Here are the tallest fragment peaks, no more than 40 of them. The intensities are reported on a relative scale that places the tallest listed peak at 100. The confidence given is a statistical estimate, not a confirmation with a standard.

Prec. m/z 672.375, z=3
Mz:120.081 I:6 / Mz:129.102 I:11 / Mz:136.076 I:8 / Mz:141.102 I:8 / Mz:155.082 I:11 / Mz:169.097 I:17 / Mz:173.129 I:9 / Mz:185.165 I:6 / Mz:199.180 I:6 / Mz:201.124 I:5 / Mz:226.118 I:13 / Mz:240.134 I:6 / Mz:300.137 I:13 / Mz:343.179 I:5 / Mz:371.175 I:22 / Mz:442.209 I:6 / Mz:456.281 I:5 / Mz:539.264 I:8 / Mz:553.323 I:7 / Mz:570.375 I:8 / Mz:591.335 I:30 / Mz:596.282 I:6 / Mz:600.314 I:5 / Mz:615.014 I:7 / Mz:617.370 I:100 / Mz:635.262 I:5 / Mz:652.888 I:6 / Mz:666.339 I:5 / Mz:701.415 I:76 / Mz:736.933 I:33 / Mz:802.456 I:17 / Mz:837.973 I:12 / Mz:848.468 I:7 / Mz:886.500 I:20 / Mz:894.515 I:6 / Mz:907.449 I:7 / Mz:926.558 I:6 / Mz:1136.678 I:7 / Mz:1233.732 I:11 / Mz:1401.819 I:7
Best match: ATAPAMAPAPPLGAEVGPLRK
Match confidence: 99%
PTMs: none
Elemental formula: C90H151N25O25S
Share of listed intensity explained: 81%
Cleavages seen: 10 of 20
Measured neutral mass: 2014.103 Da
Order taken from the database: A1-T2, P11-V16, G17-K21
Peak annotations: y5 = 570.375, y11 = 1136.678, y12 = 1233.732, y12++ = 617.370, y13++ = 652.888, y14 = 1401.819, y14++ = 701.415, y15++ = 736.933, y16++ = 802.456, y17++ = 837.973, y18++ = 886.500, y18+++ = 591.335, y19+++ = 615.014, y1-H2O = 129.102, b2-H2O = 155.082, b3-H2O = 226.118, b7-H2O = 596.282, int(AP-CO) = 141.102, int(AP) = 169.097, int(APA) = 240.134, int(PAM) = 300.137, int(APAM) = 371.175, int(PAMAPA) = 539.264

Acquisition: Conditions of this sample: run type: standard. Fragmentation used: HCD. These are synthetic peptides, not a digest.